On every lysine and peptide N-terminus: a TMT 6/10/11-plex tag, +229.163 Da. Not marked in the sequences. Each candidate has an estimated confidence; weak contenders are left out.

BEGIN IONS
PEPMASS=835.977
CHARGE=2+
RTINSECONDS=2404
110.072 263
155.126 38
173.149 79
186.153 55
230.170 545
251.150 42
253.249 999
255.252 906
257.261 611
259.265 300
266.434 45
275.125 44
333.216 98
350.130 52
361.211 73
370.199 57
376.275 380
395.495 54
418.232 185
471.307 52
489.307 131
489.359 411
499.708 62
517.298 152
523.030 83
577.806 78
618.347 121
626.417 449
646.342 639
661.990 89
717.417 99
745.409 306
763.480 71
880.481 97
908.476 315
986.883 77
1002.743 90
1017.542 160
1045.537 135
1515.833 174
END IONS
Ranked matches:
- MGVEVYHHLK: confident
Explained intensity: 55%; Cleavages seen: 9 of 9; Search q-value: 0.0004
Assignments:
| m/z | ion |
|---|---|
| 646.342 | b4 |
| 230.170 | intact tag |
| 626.417 | y3 |
| 489.359 | y2 |
| 376.275 | y1 |
| 908.476 | b6 |
| 745.409 | b5 |
| 110.072 | H immonium |
| 418.232 | b2 |
| 1017.542 | a7 |
| 517.298 | b3 |
| 1045.537 | b7 |
| 489.307 | a3 |
| 618.347 | a4 |
| 717.417 | a5 |
| 333.216 | a1 |
| 880.481 | a6 |
| 361.211 | b1 |
| 763.480 | y4 |
| 275.125 | HH internal |
| 251.150 | HL internal |

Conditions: Taxonomy: Lathyrus oleraceus subsp. oleraceus. Recorded for this sample: material: seed protein isolate. For digestion, trypsin was used. The mass spectrometer was Q Exactive.